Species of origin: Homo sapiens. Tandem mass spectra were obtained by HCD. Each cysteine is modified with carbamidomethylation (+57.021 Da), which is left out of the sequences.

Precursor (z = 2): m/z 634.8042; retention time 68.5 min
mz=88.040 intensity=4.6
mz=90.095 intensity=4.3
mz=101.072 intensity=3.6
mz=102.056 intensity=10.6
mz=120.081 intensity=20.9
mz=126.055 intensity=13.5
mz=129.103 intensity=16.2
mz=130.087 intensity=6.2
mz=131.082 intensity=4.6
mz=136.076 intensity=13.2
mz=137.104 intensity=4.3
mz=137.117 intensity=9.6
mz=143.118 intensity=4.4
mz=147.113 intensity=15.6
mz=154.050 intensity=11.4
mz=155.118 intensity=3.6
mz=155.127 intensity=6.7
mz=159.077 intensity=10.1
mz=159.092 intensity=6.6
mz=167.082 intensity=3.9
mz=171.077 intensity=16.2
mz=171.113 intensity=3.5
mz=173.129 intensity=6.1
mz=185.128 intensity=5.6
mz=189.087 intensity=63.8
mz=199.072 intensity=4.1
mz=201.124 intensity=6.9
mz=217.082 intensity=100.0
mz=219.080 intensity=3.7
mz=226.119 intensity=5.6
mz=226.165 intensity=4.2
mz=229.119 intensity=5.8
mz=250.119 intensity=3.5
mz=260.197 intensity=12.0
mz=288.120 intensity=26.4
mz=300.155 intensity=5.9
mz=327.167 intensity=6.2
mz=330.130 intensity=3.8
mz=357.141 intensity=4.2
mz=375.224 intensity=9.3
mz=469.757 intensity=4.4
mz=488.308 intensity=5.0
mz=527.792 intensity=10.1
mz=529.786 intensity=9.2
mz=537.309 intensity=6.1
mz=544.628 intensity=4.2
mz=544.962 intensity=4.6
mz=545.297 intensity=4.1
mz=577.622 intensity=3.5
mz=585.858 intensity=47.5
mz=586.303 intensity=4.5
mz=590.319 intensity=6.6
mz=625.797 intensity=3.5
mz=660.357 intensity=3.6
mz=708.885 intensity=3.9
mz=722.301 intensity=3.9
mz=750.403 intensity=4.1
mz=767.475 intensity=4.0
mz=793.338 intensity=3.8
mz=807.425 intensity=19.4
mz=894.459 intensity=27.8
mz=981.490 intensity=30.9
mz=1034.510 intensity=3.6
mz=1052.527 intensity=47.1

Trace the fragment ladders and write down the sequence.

Precursor m/z 634.8042, charge 2+, neutral mass 1267.594 Da.

From a start of water plus a proton (19.018), the y ions read from the C-terminal end:
y1 147.113: +128.095 = K
y2 260.197: +113.084 = L/I
y3 375.224: +115.027 = D
y4 488.308: +113.084 = L/I
y6 750.403: +262.095 = possibly D + F, or M + M (order not shown)
y7 807.425: +57.022 = G
y8 894.459: +87.034 = S
y9 981.490: +87.031 = S
y10 1052.527: +71.037 = A
Final y -> MH+: 216.07 = possibly D + T, or E + S (order not shown)

Here is the b series, read from the N-terminus and starting from a proton (1.007):
b2 217.082: +216.075 = possibly D + T, or E + S (order not shown)
b3 288.120: +71.038 = A

From these steps alone: [216.075]ASSG[262.095]LDLK. L stands for leucine or isoleucine, which have the same mass.

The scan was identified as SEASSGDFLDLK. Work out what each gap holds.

The gap of 216.075 is SE, calculated 216.075.
The gap of 262.095 is DF, calculated 262.095.
Whole peptide: calculated 1267.593 Da, measured 1267.594.

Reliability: 99%
What each peak is:
m/z 147.113: y(1)
m/z 260.197: y(2)
m/z 375.224: y(3)
m/z 488.308: y(4)
m/z 750.403: y(6)
m/z 807.425: y(7)
m/z 894.459: y(8)
m/z 981.490: y(9)
m/z 1052.527: y(10)
m/z 217.082: b(2)
m/z 288.120: b(3)
m/z 129.103: y(1)-H2O
m/z 130.087: y(1)-NH3
m/z 1034.510: y(10)-H2O
m/z 199.072: b(2)-H2O
m/z 357.141: b(4)-H2O
m/z 189.087: a(2)
m/z 625.797: p-H2O 2+
m/z 131.082: internal AS-CO
m/z 159.077: internal AS
m/z 201.124: internal LD-CO
m/z 229.119: internal LD
m/z 88.040: D immonium
m/z 102.056: E immonium
m/z 120.081: F immonium